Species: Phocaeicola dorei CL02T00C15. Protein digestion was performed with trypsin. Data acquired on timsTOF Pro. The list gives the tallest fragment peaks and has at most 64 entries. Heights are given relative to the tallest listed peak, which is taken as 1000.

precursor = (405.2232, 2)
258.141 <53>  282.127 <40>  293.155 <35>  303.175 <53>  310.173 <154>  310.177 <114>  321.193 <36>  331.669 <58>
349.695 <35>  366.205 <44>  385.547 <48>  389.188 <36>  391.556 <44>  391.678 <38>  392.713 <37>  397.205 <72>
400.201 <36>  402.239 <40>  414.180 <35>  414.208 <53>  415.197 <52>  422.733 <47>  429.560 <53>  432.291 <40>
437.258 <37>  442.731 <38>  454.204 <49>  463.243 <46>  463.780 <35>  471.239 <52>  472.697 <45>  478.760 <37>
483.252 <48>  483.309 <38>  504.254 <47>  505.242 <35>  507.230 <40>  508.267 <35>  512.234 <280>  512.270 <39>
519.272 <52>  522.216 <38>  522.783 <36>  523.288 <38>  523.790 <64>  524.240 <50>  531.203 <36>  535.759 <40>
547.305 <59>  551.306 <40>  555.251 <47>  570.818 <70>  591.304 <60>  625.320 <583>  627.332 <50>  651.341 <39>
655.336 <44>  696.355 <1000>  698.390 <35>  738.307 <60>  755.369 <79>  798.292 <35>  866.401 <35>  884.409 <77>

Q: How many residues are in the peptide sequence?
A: 7 residues.

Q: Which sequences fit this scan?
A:
1. IAIDSYK: 98%

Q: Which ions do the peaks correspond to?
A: {"310.177": "y(2)", "397.205": "y(3)", "512.234": "y(4)", "625.320": "y(5)", "696.355": "y(6)"}

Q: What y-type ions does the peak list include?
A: y2, y3, y4, y5 and y6.

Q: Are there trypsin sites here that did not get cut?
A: No missed sites.

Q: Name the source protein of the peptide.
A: Cytosol non-specific dipeptidase (CE91St7_26680, A0AA37KN15), residues 412 to 418 (not unique: other genes encoding it, 2).